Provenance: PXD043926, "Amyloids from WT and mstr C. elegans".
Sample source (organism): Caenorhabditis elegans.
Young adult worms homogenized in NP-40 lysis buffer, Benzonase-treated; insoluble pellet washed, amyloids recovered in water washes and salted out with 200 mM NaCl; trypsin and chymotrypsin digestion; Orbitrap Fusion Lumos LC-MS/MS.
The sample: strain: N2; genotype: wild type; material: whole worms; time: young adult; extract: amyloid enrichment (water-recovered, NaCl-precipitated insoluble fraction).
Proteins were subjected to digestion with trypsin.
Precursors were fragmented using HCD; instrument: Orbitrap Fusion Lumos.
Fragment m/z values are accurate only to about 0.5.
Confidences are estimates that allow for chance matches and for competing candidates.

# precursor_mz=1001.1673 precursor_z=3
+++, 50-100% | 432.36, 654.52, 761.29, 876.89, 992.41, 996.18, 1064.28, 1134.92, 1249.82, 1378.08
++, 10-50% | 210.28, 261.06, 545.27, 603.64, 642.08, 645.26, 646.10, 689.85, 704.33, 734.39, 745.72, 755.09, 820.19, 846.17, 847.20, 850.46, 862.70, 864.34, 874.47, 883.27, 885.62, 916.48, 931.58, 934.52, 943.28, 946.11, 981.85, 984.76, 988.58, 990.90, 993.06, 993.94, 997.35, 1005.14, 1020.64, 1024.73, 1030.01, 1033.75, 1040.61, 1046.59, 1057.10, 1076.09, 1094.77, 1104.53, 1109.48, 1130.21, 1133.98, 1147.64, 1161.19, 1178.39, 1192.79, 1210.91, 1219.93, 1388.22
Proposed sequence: EHLEKQVQVDTVFAQDEMIDTIGVTR
Confidence: near certain, 99%
Not ruled out: none in contention
Mass error: -2.1 ppm
Cleavages seen: 10 of 25
Protein match: Large ribosomal subunit protein uL3 (rpl-3, P50880)
Protein's organism: Caenorhabditis elegans
Precursor neutral mass: 3000.480 Da
Order not shown by the fragments: E1-V7, V9-T11, V12-Q15, E17-M18, D20-T21, G23-T25
Labelled peaks:
432.36 y4
545.27 y5
761.29 y7
874.47 y8
1249.82 y11
864.34 b7
992.41 b8
654.52 b11^2+
934.52 b16^2+
943.28 b25^3+
988.58 y9-NH3
876.89 b15^2+ or b23^3+